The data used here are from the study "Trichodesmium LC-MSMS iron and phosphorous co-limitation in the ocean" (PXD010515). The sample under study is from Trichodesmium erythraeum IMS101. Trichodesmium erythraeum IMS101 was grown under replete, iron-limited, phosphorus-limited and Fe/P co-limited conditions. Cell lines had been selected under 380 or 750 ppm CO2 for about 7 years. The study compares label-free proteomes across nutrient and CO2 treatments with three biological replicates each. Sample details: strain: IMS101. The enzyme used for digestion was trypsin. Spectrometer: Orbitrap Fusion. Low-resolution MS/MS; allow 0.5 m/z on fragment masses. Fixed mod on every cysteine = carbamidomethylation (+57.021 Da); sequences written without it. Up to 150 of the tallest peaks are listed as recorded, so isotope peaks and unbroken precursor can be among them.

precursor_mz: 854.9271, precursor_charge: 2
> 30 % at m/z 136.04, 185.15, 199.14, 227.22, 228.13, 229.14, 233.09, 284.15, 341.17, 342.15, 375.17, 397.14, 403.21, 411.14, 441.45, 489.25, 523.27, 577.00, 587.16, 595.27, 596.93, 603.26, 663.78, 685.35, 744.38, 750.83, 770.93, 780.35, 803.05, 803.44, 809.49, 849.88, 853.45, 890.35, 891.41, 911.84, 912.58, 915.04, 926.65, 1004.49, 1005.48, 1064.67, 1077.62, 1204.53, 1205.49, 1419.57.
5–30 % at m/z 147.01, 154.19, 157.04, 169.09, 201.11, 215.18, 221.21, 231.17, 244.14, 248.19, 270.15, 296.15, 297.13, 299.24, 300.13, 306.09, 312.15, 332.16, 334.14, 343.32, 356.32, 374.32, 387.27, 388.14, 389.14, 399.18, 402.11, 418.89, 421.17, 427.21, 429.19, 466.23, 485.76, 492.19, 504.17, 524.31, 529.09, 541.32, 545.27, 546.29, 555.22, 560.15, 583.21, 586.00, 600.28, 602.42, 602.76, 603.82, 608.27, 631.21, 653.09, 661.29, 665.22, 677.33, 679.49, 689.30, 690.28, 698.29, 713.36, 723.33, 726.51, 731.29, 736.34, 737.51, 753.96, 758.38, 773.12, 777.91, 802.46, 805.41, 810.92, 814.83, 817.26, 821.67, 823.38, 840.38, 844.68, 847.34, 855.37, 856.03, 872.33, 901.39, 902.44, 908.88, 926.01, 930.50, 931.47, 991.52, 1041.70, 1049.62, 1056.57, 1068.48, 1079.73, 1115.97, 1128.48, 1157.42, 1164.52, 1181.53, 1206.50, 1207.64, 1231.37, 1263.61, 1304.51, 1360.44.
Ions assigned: y1-H2O+ = 157.04; a2+ = 199.14; b2+ = 227.22; b3+ = 342.15; b4+ = 441.45; y4+ = 466.23; y5+ = 523.27; b8+ = 902.44; b9+ = 1049.62; y9+ = 1068.48; y10+ = 1181.53
Suggested sequence: ILDVSLNFM[Oxidation]HGGSFR
Probability correct: 0.90
PTMs: oxidation on M9; Chemical formula: C76H117N21O22S; Theoretical neutral mass: 1707.8403 Da; Bond coverage: 9 of 14; From protein: C-methyltransferase (Tery_2265, Q112T1); Position in protein: 247-261; Precursor neutral mass: 1707.840 Da; Order taken from the database: N7-F8, G12-R15